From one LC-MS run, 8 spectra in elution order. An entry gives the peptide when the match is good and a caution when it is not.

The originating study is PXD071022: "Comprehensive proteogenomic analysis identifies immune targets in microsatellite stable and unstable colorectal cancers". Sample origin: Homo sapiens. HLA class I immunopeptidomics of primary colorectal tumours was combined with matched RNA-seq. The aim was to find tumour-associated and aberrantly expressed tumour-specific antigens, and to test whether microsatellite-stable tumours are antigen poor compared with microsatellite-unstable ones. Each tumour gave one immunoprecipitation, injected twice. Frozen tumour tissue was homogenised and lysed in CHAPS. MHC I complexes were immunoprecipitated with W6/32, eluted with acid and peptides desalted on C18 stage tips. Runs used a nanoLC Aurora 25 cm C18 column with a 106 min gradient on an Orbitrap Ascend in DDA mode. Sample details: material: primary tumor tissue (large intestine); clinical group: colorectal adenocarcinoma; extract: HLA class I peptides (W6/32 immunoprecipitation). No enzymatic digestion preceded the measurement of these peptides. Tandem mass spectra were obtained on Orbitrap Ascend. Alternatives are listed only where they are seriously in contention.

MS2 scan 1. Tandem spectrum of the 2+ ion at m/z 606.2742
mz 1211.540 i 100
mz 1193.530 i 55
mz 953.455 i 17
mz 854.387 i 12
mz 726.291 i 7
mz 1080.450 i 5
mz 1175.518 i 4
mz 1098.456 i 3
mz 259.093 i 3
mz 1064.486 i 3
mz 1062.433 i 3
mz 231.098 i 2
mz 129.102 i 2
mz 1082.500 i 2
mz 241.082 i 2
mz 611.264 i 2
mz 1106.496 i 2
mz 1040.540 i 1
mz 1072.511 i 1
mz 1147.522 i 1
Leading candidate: unassigned

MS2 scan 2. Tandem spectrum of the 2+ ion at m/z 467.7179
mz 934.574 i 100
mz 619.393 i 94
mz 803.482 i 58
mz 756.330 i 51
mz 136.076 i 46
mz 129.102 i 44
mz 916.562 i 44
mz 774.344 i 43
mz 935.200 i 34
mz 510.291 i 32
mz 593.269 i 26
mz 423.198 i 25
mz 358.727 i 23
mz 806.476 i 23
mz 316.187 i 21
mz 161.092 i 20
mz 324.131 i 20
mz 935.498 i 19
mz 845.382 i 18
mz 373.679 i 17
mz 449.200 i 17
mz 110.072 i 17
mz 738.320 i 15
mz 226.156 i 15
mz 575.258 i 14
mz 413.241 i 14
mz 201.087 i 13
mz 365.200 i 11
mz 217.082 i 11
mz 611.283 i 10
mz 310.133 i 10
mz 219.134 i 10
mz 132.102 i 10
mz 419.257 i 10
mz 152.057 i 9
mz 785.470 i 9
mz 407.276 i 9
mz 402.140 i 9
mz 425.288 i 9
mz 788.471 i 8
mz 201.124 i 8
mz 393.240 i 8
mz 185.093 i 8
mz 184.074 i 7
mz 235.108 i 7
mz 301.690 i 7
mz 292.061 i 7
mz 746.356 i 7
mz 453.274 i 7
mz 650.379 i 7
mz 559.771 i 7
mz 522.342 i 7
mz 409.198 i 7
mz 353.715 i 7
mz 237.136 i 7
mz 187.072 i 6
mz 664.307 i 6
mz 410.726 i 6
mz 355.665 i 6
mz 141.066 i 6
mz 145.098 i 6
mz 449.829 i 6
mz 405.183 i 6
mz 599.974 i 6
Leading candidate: ADHVSTYAA, fairly confident
PTMs: none; Explained intensity: 25%; Source protein: HLA class II histocompatibility antigen, DP alpha 1 chain (HLA-DPA1, P20036); Taxon: Homo sapiens
Ion assignments: 756.33 b7-18, 136.08 immonium Y, 774.34 b7, 593.27 b6-18, 423.20 b4, 161.09 y2, 324.13 b3, 845.38 b8, 110.07 immonium H, 611.28 b6, 187.07 b2
Probable co-eluting peptide: KPKAPPPSL/2 at m/z 467.79, with 132.10 y1, 219.13 y2, 226.16 b2, 316.19 y3, 413.24 y4, 425.29 b4, 510.29 y5, 522.34 b5, 619.39 b6, 803.48 b8, 806.48 y8

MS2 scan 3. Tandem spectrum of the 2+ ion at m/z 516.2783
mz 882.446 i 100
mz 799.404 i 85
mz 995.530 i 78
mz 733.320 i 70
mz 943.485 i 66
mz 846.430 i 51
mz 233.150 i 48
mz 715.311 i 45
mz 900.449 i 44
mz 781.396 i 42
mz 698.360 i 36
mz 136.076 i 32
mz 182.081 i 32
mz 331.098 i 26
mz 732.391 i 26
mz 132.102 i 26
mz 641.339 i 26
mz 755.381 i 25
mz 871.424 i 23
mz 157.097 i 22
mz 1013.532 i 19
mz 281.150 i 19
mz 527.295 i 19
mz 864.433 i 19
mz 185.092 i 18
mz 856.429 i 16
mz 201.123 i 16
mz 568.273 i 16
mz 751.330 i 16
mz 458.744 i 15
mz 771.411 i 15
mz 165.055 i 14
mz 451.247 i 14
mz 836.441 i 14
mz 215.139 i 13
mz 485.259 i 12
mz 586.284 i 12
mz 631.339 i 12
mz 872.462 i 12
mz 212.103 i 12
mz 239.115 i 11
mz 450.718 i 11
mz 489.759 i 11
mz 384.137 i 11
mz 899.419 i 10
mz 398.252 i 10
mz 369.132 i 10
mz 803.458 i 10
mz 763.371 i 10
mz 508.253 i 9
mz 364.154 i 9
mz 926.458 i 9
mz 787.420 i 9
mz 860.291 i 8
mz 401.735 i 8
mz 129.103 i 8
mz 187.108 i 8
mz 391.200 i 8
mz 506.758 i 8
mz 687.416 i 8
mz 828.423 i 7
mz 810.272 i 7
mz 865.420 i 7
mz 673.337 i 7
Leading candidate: RQLENGTTL, fairly confident
PTMs: none; Explained intensity: 34%; Source protein: Extended synaptotagmin-2 (ESYT2, A0FGR8); Taxon: Homo sapiens
Ion assignments: 882.45 b8-18, 799.40 b7, 233.15 y2, 900.45 b8, 781.40 b7-18, 698.36 b6, 132.10 y1, 641.34 b5, 527.30 b4, 771.41 a7, 215.14 y2-18, 872.46 a8, 398.25 b3, 391.20 b7-18^2

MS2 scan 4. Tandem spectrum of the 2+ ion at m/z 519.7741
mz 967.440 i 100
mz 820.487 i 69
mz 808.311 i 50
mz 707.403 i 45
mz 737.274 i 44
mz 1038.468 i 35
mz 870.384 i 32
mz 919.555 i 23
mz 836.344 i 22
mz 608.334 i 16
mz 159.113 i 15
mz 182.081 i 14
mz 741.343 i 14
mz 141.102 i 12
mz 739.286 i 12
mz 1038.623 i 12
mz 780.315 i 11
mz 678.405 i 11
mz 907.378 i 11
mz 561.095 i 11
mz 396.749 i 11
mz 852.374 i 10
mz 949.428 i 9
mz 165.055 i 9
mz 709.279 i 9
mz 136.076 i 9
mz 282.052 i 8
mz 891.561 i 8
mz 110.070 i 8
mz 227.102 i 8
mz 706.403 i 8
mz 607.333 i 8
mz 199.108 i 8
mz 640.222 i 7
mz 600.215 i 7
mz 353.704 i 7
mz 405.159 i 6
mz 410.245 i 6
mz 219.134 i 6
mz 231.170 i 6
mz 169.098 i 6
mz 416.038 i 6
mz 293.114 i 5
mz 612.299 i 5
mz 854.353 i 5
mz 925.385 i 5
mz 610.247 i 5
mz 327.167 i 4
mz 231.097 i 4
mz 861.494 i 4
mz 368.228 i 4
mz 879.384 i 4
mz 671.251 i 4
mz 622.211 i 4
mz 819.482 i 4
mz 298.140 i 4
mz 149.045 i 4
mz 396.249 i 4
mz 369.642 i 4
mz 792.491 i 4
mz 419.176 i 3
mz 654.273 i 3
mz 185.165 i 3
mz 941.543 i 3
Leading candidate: unknown
Seems to contain ions of: APEEEDHVL/2 at m/z 519.74, with 169.10 b2, 231.17 y2, 298.14 b3, 368.23 y3, 612.30 y5, 671.25 b6, 741.34 y6, 808.31 b7, 870.38 y7, 907.38 b8, 967.44 y8

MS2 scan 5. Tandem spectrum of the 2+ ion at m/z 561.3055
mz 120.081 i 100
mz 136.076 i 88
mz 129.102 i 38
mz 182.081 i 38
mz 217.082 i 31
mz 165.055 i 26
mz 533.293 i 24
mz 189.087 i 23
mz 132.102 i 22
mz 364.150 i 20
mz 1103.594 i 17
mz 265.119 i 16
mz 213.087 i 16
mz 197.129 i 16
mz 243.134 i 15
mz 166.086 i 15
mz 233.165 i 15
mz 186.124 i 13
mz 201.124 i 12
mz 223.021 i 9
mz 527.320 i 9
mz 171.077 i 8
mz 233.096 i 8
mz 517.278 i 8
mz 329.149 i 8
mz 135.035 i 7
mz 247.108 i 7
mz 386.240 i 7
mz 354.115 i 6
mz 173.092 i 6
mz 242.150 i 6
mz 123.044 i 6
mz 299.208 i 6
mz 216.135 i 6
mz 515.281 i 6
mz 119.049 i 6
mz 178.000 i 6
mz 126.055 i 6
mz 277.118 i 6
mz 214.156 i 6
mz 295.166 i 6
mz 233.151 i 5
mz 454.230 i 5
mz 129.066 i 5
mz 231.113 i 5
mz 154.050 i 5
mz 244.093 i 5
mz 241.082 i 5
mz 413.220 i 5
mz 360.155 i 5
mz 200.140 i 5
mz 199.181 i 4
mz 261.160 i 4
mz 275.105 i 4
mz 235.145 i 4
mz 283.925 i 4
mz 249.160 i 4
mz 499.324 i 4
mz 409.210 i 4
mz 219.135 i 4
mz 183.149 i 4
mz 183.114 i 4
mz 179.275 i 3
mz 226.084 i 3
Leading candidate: none found

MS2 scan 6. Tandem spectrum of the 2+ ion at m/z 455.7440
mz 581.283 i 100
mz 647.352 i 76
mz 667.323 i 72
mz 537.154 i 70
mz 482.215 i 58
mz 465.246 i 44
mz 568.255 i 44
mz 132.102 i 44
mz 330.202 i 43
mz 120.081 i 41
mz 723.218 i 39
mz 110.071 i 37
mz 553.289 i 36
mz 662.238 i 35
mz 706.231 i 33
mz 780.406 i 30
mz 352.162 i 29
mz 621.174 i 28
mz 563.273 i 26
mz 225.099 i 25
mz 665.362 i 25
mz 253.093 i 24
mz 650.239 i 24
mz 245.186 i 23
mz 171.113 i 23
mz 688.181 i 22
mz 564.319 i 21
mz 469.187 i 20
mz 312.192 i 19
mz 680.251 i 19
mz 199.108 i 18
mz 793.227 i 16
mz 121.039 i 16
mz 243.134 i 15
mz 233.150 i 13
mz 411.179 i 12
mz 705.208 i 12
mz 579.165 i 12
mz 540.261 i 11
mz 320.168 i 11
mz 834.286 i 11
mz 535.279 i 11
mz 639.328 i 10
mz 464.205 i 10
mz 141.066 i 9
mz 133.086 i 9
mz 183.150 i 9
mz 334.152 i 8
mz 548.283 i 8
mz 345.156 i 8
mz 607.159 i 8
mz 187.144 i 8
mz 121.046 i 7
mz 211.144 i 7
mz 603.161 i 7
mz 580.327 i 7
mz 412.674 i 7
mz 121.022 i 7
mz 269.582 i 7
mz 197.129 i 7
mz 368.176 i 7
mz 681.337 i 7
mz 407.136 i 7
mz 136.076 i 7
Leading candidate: HSWAVPTL, confident
PTMs: none; Explained intensity: 30%; Source protein: Cytochrome c oxidase subunit 2 (MT-CO2, P00403); Taxon: Homo sapiens
Ion assignments: 581.28 b5, 482.22 b4, 132.10 y1, 330.20 y3, 110.07 immonium H, 553.29 a5, 563.27 b5-18, 225.10 b2, 312.19 y3-18, 233.15 y2, 411.18 b3, 464.21 b4-18, 345.16 int(SWA)

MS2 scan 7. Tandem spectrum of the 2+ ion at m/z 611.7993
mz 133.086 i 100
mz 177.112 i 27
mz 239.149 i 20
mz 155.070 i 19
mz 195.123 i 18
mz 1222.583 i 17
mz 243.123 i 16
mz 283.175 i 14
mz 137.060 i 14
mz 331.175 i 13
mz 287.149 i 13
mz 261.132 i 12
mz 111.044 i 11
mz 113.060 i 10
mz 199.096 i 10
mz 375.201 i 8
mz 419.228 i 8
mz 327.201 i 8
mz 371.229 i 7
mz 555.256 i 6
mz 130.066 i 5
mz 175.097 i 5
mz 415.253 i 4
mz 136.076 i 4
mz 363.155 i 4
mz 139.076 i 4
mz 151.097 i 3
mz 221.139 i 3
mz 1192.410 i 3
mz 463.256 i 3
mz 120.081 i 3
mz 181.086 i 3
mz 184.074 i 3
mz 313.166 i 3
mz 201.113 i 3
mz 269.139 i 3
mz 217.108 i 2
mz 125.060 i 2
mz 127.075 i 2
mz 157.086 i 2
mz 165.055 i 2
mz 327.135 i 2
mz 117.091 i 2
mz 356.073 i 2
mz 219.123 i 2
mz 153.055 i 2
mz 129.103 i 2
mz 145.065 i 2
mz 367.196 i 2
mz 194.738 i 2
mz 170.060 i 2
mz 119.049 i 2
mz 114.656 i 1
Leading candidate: no peptide assigned

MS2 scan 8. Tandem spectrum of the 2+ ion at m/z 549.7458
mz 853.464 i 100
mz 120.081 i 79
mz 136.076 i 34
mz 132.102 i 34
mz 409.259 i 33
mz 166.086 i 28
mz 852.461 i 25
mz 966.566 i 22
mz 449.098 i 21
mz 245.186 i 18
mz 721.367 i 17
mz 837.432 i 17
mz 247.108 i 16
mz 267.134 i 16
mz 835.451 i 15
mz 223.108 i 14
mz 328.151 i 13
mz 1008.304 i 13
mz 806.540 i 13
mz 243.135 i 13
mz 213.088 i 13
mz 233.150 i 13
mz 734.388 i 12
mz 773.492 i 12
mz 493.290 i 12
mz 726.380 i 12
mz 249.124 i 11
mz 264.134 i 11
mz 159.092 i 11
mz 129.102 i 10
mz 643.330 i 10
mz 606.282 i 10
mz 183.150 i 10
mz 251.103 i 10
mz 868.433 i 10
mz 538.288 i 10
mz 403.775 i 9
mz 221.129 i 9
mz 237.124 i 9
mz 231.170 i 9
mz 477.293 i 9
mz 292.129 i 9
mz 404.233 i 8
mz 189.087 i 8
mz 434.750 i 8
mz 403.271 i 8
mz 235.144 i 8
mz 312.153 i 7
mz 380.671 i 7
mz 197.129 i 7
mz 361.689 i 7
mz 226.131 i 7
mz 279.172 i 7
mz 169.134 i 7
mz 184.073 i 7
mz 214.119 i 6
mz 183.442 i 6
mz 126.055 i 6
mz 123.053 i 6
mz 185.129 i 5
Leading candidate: none found